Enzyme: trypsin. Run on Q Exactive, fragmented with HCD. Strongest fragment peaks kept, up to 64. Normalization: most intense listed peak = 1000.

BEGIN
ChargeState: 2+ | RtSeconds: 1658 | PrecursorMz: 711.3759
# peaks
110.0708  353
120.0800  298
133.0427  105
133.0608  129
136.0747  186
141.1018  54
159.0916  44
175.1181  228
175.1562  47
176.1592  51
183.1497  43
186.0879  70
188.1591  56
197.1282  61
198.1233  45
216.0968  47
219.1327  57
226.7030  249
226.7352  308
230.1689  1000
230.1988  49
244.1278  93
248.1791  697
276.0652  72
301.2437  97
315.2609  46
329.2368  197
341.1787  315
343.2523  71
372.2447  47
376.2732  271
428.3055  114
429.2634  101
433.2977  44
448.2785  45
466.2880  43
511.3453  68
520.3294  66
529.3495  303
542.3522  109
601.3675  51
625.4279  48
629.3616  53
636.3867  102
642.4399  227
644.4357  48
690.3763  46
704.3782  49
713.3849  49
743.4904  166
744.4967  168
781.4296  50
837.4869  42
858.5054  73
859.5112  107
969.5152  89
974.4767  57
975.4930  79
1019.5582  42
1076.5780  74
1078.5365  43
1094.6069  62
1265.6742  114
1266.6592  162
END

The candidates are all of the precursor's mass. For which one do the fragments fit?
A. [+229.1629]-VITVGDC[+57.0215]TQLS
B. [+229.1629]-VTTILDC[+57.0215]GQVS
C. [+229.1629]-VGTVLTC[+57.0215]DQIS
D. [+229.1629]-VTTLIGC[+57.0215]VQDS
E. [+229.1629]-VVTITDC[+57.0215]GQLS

E ([+229.1629]-VVTITDC[+57.0215]GQLS). Compare the matched b and y ions: 3 for A, 2 for B, 2 for C, 2 for D and 7 for E.

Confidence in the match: very high, 99%
Marked peaks: [(230.1689, "intact tag"), (529.3495, "b3"), (642.4399, "b4"), (329.2368, "b1"), (743.4904, "b5"), (428.3055, "b2"), (133.0427, "imm C(cam)"), (301.2437, "a1"), (858.5054, "b6"), (511.3453, "b3-H2O"), (219.1327, "y2")]